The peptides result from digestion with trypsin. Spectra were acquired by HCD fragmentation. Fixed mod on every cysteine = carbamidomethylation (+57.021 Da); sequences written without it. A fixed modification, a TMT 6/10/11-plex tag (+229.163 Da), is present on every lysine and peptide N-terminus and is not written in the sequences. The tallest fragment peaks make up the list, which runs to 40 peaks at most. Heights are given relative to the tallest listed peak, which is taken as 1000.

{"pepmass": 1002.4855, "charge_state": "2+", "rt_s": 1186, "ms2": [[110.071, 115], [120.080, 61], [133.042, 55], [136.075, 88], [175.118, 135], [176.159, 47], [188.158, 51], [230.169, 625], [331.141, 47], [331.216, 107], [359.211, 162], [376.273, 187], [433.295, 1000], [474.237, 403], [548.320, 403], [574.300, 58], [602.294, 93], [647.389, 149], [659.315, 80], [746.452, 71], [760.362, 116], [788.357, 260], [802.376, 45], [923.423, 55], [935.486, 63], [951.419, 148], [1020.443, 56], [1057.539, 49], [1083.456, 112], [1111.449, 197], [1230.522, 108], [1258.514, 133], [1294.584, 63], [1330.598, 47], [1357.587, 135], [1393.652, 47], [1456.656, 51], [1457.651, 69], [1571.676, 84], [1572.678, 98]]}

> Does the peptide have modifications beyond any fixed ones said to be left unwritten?
No, none to report.

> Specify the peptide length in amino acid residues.
A total of 13 residues.

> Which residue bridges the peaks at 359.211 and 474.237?
Between the peaks lies a gap of 115.026, matching aspartate (D), for which the residue mass is 115.027.

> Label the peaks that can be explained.
376.273 y1
433.295 y2
548.320 y3
647.389 y4
746.452 y5
359.211 b1
474.237 b2
602.294 b3
659.315 b4
788.357 b5
951.419 b6
1111.449 b7
1258.514 b8
1357.587 b9
1456.656 b10
1571.676 b11
331.216 a1
574.300 a3
760.362 a5
923.423 a6
1083.456 a7
1230.522 a8
120.080 imm F
133.042 imm C(cam)
136.075 imm Y
230.169 intact tag
1457.651 b10 13C
1572.678 b11 13C

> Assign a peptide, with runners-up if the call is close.
EDQGEYCFVVDGK - confident

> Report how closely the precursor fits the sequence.
That is an error of -7.4 ppm, since the calculated m/z is 1002.4929.